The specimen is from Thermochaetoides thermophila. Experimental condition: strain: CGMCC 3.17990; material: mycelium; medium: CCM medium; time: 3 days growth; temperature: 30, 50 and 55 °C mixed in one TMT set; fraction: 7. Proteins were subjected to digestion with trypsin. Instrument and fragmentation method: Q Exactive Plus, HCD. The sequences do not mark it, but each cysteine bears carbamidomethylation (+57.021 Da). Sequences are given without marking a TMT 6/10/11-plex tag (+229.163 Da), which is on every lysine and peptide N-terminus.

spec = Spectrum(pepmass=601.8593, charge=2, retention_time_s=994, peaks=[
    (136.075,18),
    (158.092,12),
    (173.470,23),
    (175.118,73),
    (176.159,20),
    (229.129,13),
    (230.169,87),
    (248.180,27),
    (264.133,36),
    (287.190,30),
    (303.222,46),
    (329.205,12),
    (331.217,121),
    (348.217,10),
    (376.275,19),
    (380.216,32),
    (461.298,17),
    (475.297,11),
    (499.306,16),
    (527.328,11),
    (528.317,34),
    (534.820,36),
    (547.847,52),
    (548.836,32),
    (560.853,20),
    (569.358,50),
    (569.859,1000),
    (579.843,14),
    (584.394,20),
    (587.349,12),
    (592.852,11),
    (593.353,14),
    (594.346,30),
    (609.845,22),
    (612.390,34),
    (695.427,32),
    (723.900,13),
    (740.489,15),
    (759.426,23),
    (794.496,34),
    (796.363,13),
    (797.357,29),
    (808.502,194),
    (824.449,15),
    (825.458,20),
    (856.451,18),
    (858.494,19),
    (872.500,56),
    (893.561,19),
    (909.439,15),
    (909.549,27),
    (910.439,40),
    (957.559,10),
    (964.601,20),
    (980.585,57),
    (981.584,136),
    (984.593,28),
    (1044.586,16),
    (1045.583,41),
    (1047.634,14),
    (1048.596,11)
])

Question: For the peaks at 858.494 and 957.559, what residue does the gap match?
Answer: Gap: 99.065 | Match: valine (V) | Residue mass: 99.068

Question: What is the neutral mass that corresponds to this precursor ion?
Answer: 1201.704 Da. Working: subtract the proton mass 1.00728 from the m/z, then multiply by 2.

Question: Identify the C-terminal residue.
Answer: Arginine [R].

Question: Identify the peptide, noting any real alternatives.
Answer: TPALM[+15.9949]VVAR
Reliability: high
Competing matches: none found

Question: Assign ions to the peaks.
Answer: 175.118 y(1); 872.500 y(8); 331.217 b(1); 499.306 b(3); 612.390 b(4); 759.426 b(5); 858.494 b(6); 957.559 b(7); 158.092 y(1)-NH3; 229.129 y(2)-NH3; 527.328 y(5)-CH4SO; 808.502 y(8)-CH4SO; 695.427 b(5)-CH4SO; 794.496 b(6)-CH4SO; 893.561 b(7)-CH4SO; 964.601 b(8)-CH4SO; 303.222 a(1); 584.394 a(4); 569.859 p-CH4SO(2+); 592.852 p-H2O(2+); 230.169 intact tag; 593.353 p-H2O(2+) isotope

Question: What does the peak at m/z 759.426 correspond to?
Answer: m/z 759.426 corresponds to b(5), i.e. the first 5 residues (TPALM), charge 1+.

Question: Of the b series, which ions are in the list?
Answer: b1, b3, b4, b5, b6 and b7.

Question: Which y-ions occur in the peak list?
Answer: y1 and y8.

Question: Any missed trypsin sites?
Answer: None present.